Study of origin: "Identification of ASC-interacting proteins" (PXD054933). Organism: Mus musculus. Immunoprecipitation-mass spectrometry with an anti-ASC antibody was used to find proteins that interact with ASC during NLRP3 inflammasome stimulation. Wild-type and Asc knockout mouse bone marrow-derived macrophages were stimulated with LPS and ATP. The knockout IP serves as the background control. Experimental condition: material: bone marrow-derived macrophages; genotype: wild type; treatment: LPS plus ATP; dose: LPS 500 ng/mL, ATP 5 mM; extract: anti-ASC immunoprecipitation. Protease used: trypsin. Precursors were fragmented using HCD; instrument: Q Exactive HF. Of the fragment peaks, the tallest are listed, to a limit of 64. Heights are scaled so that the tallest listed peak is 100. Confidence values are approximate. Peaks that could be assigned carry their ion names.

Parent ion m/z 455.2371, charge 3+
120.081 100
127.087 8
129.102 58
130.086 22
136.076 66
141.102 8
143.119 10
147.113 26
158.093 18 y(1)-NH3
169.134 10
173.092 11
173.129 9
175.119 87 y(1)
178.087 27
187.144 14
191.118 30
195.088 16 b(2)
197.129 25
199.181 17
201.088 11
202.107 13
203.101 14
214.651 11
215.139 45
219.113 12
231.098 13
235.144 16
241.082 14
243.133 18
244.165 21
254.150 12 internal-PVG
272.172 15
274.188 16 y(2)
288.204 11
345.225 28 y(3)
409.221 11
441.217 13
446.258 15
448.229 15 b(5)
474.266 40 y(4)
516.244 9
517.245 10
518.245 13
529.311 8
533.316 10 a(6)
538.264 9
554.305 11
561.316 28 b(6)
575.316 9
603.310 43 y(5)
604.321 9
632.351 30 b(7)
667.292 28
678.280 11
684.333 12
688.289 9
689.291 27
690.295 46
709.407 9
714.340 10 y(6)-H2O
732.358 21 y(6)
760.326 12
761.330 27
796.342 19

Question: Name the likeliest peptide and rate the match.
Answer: GHPVGLAEEEAVR (very high)

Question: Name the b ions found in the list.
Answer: b2, b5, b6 and b7.

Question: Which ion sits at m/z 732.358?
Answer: m/z 732.358, ion y(6), the last 6 residues (EEEAVR), charge 1+.

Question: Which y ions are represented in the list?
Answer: y1, y2, y3, y4, y5 and y6.